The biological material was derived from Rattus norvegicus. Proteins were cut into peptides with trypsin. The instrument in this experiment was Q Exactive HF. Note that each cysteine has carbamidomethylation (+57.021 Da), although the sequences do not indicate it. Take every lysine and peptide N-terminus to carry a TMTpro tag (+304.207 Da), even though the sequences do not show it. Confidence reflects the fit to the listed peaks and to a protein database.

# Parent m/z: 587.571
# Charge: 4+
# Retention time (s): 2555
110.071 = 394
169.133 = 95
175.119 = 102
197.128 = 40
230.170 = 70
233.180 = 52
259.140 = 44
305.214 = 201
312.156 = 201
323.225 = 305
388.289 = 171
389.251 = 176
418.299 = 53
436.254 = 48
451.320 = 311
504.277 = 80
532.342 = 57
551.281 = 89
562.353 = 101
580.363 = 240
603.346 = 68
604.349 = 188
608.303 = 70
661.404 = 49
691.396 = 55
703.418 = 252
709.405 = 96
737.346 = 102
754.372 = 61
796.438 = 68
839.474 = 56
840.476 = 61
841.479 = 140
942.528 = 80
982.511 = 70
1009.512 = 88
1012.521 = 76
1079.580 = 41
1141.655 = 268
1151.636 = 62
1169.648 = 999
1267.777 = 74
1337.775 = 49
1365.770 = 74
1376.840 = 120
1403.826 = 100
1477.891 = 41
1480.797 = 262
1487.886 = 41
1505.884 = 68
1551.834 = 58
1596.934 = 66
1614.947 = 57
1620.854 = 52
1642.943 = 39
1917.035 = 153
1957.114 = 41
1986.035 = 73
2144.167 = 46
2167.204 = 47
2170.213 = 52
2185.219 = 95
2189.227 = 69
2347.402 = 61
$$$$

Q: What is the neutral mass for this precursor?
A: Take the m/z, subtract 1.00728, multiply what remains by 4, and you get 2346.255 Da.

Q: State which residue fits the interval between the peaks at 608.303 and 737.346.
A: Taking the difference yields 129.043, in agreement with glutamate (E), residue mass 129.043.

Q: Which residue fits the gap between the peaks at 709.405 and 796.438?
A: They sit 87.033 apart, and that matches serine (S) (residue mass 87.032).

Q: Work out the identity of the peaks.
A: {"b5": 1169.648, "y1": 451.320, "a5": 1141.655, "b8": 1480.797, "y2": 580.363, "whole tag": 305.214, "int PVD": 312.156, "b4": 737.346, "y2-H2O": 562.353, "y3": 709.405, "b2": 551.281, "b7": 1365.770, "b3": 608.303, "y4": 796.438, "b5-H2O": 1151.636, "b9": 1551.834, "y3-H2O": 691.396, "b10-H2O": 1620.854, "a7": 1337.775, "b1": 436.254}

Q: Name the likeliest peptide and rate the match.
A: MDGEKPVDASEEK [99%]